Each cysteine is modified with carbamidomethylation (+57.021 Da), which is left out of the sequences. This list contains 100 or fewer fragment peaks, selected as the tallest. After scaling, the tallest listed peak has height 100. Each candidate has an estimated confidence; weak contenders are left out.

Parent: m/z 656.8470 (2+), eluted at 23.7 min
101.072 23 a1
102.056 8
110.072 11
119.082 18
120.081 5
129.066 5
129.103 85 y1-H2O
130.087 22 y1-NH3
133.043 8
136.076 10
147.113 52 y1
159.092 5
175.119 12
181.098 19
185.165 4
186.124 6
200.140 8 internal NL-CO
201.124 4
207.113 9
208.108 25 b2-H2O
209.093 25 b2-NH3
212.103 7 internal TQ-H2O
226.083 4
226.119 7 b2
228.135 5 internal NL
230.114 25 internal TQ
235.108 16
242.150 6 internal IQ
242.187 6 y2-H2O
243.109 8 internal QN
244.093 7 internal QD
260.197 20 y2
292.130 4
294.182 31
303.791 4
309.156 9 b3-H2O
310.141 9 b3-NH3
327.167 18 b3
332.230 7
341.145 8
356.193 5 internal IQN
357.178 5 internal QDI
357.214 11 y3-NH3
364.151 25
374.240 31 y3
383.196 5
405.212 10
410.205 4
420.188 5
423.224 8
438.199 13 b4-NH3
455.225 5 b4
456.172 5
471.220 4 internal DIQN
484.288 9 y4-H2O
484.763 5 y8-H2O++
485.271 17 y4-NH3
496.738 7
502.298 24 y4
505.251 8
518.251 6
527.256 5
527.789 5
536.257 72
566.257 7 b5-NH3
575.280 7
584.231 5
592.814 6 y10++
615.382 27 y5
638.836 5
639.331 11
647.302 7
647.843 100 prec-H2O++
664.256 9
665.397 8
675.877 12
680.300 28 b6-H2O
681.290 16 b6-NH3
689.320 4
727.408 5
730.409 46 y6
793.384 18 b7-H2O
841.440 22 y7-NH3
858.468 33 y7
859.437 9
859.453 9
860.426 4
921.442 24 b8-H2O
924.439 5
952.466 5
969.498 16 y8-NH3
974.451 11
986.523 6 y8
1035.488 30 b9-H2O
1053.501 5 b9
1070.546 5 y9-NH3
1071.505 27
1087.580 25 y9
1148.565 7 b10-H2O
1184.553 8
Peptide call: QPTQQDIQNLK [confident]
Mods: none
Matched intensity: 64%
Backbone bonds with an ion: 10 of 10
Protein match: Toll-interacting protein-like (LOC116294132, A0A6P8HR13)
Neutral mass: 1311.679 Da

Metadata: The sample material stems from Actinia fragacea. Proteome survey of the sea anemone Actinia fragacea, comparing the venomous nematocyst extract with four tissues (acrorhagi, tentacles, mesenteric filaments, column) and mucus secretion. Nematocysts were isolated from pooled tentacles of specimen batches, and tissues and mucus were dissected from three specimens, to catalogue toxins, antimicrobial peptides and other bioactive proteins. The sample: extract: SDT buffer protein extract, trypsin digest. The enzyme used for digestion was trypsin. Acquired on Q Exactive HF with HCD.